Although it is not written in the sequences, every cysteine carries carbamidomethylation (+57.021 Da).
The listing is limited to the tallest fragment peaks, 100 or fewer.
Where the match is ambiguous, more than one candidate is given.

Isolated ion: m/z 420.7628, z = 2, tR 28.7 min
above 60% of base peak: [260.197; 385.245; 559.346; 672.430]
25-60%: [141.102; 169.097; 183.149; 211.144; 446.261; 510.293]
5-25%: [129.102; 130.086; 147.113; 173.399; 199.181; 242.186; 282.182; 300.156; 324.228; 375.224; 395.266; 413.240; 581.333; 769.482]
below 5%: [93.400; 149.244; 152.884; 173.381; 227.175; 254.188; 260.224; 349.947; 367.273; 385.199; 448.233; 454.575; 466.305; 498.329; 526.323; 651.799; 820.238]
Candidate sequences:
1) APILADLK - 0.99
Modified residues: none
Matched intensity: 94%
Backbone bonds with an ion: 7 of 7
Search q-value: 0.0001
From protein: Uncharacterized protein (FEAC_06070, A0A0D8FWZ2)
Residues: 97-104
Fragment ions: y1-H2O (129.102), y1-NH3 (130.086), a2 (141.102), y1 (147.113), b2 (169.097), internal-PI-CO (183.149), internal-IL-CO (199.181), internal-PI (211.144), internal-IL (227.175), y2-H2O (242.186), a3 (254.188), y2 (260.197), b3 (282.182), internal-LAD (300.156), internal-PIL (324.228), a4 (367.273), y3 (375.224), y7 2+ (385.245), b4 (395.266), internal-ILAD (413.240), y4 (446.261), b5 (466.305), internal-PILAD (510.293), y5 (559.346), b6 (581.333), y6 (672.430), y7 (769.482)

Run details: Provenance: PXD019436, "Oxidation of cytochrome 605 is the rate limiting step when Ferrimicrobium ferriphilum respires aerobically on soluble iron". The sample derives from Ferrimicrobium acidiphilum DSM 19497. Sample conditions: run type: fraction series; strain: DSM 19497; material: cells; fraction: basic reverse phase fraction 08. The proteins were cleaved with trypsin. Spectra were recorded on Orbitrap Fusion using HCD fragmentation.